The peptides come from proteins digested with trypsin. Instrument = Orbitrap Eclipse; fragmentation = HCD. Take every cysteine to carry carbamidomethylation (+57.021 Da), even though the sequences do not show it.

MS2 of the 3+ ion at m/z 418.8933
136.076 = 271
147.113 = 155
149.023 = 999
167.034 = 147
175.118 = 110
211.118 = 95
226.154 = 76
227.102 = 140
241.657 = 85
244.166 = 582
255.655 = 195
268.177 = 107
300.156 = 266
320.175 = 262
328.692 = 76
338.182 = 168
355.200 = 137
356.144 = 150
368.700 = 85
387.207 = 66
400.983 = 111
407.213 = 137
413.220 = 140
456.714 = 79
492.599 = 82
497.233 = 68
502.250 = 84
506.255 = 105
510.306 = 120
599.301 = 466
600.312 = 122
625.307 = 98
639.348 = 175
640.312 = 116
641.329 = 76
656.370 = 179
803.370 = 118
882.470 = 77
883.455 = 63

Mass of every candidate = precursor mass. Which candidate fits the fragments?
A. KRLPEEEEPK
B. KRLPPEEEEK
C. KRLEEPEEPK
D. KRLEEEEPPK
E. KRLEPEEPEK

Chosen: C (KRLEEPEEPK).

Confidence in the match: almost certain, 99%
Marked peaks:
m/z 147.113: y1
m/z 226.154: y2-H2O
m/z 227.102: internal-EP
m/z 244.166: y2
m/z 255.655: b4-NH3++
m/z 268.177: b2-NH3
m/z 300.156: y5++
m/z 320.175: b5-NH3++
m/z 328.692: b5++
m/z 355.200: y3-H2O
m/z 356.144: internal-EEP
m/z 368.700: b6-NH3++
m/z 413.220: p-NH3+++
m/z 502.250: y4
m/z 506.255: b8++
m/z 510.306: b4-NH3
m/z 599.301: y5
m/z 639.348: b5-NH3
m/z 656.370: b5
m/z 882.470: b7